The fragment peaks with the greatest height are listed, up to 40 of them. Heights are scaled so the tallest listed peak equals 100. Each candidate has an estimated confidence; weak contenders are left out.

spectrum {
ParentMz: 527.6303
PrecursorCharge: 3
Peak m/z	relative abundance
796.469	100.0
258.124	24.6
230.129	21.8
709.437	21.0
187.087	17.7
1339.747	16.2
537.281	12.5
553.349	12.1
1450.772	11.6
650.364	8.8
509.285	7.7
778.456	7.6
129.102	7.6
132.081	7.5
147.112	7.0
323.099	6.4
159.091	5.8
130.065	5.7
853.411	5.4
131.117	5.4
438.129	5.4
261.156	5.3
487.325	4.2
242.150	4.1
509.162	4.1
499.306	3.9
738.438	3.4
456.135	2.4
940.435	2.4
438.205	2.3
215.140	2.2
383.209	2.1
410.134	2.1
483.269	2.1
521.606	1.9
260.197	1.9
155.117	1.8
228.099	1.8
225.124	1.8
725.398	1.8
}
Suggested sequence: LQTNTHNTAILLNK
Match confidence: highly likely, 90%
Modified residues: none | Elemental formula: C68H117N21O22 | Calculated monoisotopic mass: 1579.8682 Da | Explained intensity: 12% | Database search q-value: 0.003 | Source protein: Uncharacterized protein LOC113505506 (LOC113505506, A0A7E5WTC1) | Location: 448-461 | Taxon: Trichoplusia ni | Observed mass: 1579.869 Da | Order not fixed by the main ion series: L1-Q2, T3-I10
Peak assignments: 129.102 y1-H2O, 147.112 y1, 225.124 b2-NH3, 242.150 b2, 261.156 y2, 487.325 y4, 725.398 y13-H2O++, 1450.772 y13-NH3

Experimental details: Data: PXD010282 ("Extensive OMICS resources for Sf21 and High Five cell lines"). The study's record names Spodoptera frugiperda and Trichoplusia ni. Experimental condition: strain: High Five; material: cells; extract: tryptic peptides, high pH reversed-phase prefractionated; method: MaxQuant Andromeda peak list, HCD FTMS. Peptides were generated by digestion with trypsin. Multiply charged fragments may be listed at their singly charged m/z, since the data were charge-deconvoluted.